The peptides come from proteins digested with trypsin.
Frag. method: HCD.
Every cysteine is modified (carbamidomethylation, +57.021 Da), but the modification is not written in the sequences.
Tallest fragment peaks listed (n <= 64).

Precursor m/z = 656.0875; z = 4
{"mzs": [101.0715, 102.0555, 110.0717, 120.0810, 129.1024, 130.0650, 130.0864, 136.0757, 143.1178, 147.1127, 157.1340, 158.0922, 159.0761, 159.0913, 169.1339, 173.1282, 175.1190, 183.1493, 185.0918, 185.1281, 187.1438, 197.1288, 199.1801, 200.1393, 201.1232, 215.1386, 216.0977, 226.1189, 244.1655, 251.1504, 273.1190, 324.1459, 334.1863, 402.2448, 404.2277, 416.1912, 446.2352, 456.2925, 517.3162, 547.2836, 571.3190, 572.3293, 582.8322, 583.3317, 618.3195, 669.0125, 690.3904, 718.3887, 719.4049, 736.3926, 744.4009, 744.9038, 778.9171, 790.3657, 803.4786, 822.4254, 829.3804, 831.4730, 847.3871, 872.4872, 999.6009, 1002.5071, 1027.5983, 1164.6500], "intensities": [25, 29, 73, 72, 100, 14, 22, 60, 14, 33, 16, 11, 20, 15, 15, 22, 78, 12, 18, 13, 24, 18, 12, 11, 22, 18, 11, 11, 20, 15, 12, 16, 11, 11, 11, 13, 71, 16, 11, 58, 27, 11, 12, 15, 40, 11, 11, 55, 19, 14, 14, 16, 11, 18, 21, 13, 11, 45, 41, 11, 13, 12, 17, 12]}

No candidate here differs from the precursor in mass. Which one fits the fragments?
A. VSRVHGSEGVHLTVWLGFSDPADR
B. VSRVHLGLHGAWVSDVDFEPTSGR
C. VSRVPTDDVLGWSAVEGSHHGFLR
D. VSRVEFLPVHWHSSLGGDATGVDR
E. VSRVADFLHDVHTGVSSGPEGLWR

VSRVEFLPVHWHSSLGGDATGVDR, listed as D. Matched b and y fragment ions: 1 for A, 2 for B, 1 for C, 14 for D and 1 for E.

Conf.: 99%
Fragment ions:
- y1, 175.1190
- y4, 446.2352
- y5, 547.2836
- y6, 618.3195
- y8, 790.3657
- y9, 847.3871
- b5, 571.3190
- b6, 718.3887
- b7, 831.4730
- b9, 1027.5983
- b10, 1164.6500
- b10 2+, 582.8322
- b12 2+, 744.4009
- b18 2+, 1002.5071
- y1-NH3, 158.0922
- y2-NH3, 273.1190
- y9-H2O, 829.3804
- b13-H2O 2+, 778.9171
- b14-H2O 2+, 822.4254
- a6, 690.3904
- a7, 803.4786
- a9, 999.6009
- internal TG, 159.0761
- internal PV-CO, 169.1339
- internal SL-CO, 173.1282
- internal PV, 197.1288
- internal SL, 201.1232
- internal HW, 324.1459
- internal PVH, 334.1863
- E immonium, 102.0555
- H immonium, 110.0717
- F immonium, 120.0810
- W immonium, 159.0913
- b10 2+ isotope, 583.3317
- b12 2+ isotope, 744.9038